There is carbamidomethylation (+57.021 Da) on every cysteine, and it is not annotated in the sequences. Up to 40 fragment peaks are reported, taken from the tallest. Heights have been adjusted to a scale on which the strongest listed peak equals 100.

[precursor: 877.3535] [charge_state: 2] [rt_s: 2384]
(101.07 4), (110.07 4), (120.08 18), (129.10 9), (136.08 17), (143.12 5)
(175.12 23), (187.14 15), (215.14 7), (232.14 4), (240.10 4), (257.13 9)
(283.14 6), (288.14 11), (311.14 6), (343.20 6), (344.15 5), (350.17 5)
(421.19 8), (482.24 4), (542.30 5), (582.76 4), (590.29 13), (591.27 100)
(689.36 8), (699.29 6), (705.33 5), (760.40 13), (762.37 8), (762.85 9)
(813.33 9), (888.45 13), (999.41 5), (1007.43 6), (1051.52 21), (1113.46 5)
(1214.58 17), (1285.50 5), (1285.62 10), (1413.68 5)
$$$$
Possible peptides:
* ASFYGDNWNGCSYGR	almost certain, 99%
Mods: only the fixed ones | Chemical formula: C76H100N22O25S | Calculated mass: 1752.6951 Da | Error: -1.5 ppm | Backbone bonds with an ion: 8 of 14 | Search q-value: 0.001 | Observed mass: 1752.692 Da
Peak assignments: imm. F at 120.08 | imm. Y at 136.08 | y1+ at 175.12 | y2+ at 232.14 | b3-H2O+ at 288.14 | y4+ at 482.24 | y6+ at 699.29 | y7+ at 813.33 | y8+ at 999.41 | y9+ at 1113.46 | y11+ at 1285.50

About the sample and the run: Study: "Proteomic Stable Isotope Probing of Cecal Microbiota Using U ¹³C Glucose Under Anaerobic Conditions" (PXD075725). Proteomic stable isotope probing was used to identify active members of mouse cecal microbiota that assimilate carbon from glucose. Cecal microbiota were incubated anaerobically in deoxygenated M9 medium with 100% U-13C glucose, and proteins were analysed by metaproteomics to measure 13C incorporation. Sample details: organism: mouse cecal microbiota; treatment: 100% U-13C glucose labelling; medium: deoxygenated M9 medium with 0.3 g/L sodium thioglycolate; setting: anaerobic incubation. Protein digestion was performed with trypsin. Tandem mass spectra were obtained on Orbitrap Fusion Lumos by means of HCD fragmentation.